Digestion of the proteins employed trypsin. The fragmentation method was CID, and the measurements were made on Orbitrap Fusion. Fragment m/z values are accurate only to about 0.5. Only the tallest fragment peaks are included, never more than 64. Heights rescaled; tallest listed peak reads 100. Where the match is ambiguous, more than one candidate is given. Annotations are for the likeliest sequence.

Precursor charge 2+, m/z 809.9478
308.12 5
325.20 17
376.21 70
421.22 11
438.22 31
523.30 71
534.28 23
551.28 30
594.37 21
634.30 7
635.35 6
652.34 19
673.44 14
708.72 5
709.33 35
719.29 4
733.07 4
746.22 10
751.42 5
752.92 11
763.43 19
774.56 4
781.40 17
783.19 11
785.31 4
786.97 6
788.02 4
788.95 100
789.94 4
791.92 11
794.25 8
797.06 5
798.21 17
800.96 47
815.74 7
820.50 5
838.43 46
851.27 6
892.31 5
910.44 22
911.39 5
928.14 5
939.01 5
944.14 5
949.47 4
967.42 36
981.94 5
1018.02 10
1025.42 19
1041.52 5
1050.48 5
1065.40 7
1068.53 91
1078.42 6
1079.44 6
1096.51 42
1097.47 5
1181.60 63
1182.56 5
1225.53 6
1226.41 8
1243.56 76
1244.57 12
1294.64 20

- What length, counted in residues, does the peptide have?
  12 amino acid residues.

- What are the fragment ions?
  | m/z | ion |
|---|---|
| 308.12 | b3-NH3 |
| 325.20 | b3 |
| 376.21 | y1 |
| 421.22 | b4-NH3 |
| 438.22 | b4 |
| 523.30 | y2 |
| 534.28 | b5-NH3 |
| 551.28 | b5 |
| 594.37 | y3 |
| 634.30 | b6-H2O |
| 652.34 | b6 |
| 709.33 | y4 |
| 752.92 | y11++ |
| 763.43 | b7-H2O |
| 781.40 | b7 |
| 800.96 | prec-H2O++ |
| 838.43 | y5 |
| 910.44 | b8 |
| 911.39 | b8 13C |
| 949.47 | y6-H2O |
| 967.42 | y6 |
| 1025.42 | b9 |
| 1050.48 | y7-H2O |
| 1068.53 | y7 |
| 1078.42 | b10-H2O |
| 1096.51 | b10 |
| 1097.47 | b10 13C |
| 1181.60 | y8 |
| 1182.56 | y8 13C |
| 1225.53 | b11-H2O |
| 1243.56 | b11 |
| 1244.57 | b11 13C |
| 1294.64 | y9 |

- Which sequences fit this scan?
  NPLLITEEDAFK[TMT6plex]
Match confidence: 99%

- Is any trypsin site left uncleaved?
  No missed cleavages.

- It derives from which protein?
  Switch-associated protein 70 (SWAP70, Q9UH65), residues 106 to 117.